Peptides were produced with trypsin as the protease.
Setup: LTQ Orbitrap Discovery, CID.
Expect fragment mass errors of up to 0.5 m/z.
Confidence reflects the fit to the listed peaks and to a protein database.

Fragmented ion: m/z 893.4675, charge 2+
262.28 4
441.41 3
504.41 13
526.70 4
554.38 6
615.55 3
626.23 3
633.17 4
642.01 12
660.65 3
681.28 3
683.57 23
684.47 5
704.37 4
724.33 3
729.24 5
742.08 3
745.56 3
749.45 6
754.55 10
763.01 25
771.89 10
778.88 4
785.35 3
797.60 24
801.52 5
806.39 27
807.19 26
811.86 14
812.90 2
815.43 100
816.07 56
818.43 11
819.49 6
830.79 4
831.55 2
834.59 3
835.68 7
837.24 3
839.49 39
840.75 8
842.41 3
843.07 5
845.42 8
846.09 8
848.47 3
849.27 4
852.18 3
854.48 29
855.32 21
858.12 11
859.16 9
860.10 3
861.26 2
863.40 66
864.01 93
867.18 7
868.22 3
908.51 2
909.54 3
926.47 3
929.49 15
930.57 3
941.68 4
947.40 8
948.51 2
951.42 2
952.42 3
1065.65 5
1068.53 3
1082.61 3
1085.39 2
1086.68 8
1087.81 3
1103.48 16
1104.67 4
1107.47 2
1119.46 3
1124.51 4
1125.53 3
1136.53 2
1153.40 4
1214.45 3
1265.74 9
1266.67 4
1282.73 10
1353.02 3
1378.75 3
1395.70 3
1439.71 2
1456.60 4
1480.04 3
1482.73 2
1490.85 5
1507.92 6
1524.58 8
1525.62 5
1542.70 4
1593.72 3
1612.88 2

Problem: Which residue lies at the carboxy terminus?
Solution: R (arginine).

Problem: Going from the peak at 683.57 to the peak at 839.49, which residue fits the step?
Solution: The gap is 155.92, which matches arginine (R), residue mass 156.10.

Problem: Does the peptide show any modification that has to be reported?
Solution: Yes, the peptide carries carbamidomethylation on the N-terminus.

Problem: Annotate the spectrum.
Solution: y2 (262.28), y4 (504.41), y6 (704.37), y7 (818.43), y8 (947.40), y9 (1103.48), y13++ (815.43), b3 (441.41), b4 (554.38), b5 (683.57), b6 (839.49), b8 (1082.61), b10 (1282.73), b10++ (642.01), b11 (1395.70), b12++ (763.01), y7-NH3 (801.52), y8-H2O (929.49), y9-NH3 (1086.68), y13-NH3 (1612.88), b8-NH3 (1065.65), b10-NH3 (1265.74), b11-NH3 (1378.75), b12-NH3 (1507.92), b13-H2O++ (797.60), b13++ or y13-H2O++ (806.39), b5 M+1 (684.47), y7 M+1 (819.49), y8 M+1 (948.51), y9-NH3 M+1 (1087.81), y9 M+1 (1104.67), b10-NH3 M+1 (1266.67)

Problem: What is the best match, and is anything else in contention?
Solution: (cam)-VRQLERENAELESR (fairly confident)

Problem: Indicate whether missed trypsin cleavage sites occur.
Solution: Number missed: 2, directly after R2 and R6.

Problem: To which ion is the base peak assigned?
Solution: The annotation at m/z 815.43 is y13++, which stands for the last 13 residues (RQLERENAELESR), charge 2+.